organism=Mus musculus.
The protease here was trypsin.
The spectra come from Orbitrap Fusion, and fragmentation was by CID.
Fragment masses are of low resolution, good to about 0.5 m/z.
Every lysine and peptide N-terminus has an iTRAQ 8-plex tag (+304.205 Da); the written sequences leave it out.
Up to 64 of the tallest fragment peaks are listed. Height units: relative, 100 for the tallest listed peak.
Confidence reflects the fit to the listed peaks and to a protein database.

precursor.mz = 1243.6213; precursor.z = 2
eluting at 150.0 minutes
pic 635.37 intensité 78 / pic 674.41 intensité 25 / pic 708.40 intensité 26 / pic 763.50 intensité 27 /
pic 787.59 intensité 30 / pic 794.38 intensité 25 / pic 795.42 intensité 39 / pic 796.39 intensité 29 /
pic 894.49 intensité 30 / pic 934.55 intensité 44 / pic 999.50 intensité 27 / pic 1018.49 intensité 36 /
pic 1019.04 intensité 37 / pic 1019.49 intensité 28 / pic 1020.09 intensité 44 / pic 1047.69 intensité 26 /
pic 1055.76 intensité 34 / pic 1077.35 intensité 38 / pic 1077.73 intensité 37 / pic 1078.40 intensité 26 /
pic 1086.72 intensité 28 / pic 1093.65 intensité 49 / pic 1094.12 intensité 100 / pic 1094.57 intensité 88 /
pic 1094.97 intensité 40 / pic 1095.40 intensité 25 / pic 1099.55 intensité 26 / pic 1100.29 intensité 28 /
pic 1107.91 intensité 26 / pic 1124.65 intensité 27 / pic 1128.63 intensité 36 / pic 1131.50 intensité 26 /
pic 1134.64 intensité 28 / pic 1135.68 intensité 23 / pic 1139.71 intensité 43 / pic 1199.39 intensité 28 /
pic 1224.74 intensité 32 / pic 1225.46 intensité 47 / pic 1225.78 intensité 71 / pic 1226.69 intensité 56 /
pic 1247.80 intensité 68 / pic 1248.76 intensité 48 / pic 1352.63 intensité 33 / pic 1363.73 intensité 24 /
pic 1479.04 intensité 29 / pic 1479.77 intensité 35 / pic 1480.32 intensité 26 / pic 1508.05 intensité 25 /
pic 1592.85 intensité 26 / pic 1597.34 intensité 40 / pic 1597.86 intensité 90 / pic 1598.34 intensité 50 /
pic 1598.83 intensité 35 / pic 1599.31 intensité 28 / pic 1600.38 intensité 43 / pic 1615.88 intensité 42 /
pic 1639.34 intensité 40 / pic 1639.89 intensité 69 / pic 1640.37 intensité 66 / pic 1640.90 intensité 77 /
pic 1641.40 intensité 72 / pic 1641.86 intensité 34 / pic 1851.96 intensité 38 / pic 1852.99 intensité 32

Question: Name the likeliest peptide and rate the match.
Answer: SQDQMTEDLSLFLGNNTIR, probability 0.99

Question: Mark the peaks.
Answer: y6 = 674.41; y7 +L = 787.59; y8 +F = 934.55; y9 +L = 1047.69; y10 +S = 1134.64; y11 +L = 1247.80; y14 +TED = 1592.85; y16 +QM = 1851.96; b3 +SQD = 635.37; b4 +Q = 763.50; b5 +M = 894.49; b7 +TE = 1124.65; b9 +DL = 1352.63; y10 isotope = 1135.68; y11 isotope = 1248.76; y16 isotope = 1852.99

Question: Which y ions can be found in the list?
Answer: y6, y7, y8, y9, y10, y11, y14 and y16.

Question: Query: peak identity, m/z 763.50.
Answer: At m/z 763.50 the ion is b4, which denotes the first 4 residues (SQDQ), charge 1+.

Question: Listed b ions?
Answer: b3, b4, b5, b7 and b9.